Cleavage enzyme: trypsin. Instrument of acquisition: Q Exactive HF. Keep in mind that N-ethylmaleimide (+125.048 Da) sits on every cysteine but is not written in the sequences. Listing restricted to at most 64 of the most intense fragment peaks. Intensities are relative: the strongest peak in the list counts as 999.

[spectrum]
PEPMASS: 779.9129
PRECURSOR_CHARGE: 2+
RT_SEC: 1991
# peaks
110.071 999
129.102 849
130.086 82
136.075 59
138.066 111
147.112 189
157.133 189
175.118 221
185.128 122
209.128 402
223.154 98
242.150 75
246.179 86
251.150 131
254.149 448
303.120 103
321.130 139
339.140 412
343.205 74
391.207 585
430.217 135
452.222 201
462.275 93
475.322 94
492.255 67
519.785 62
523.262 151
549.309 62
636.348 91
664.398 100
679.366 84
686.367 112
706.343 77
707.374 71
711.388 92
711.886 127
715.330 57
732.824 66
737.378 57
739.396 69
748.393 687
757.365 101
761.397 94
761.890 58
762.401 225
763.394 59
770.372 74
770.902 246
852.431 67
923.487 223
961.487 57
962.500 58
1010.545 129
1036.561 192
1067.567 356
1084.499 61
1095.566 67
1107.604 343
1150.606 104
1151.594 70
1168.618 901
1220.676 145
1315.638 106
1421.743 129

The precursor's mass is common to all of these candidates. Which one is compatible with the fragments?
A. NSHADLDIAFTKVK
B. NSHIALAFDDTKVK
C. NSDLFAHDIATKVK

(B)

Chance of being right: 0.99
Marked peaks: imm(H) at 110.07; y1-H2O at 129.10; y1-NH3 at 130.09; y1 at 147.11; y2 at 246.18; b3-H2O at 321.13; b3 at 339.14; b4 at 452.22; y4 at 475.32; b5 at 523.26; b6 at 636.35; y12²⁺ at 679.37; b7 at 707.37; precursor-H2O²⁺ at 770.90; y7 at 852.43; y8 at 923.49; y9 at 1036.56; b10 at 1084.50; y10 at 1107.60; y11 at 1220.68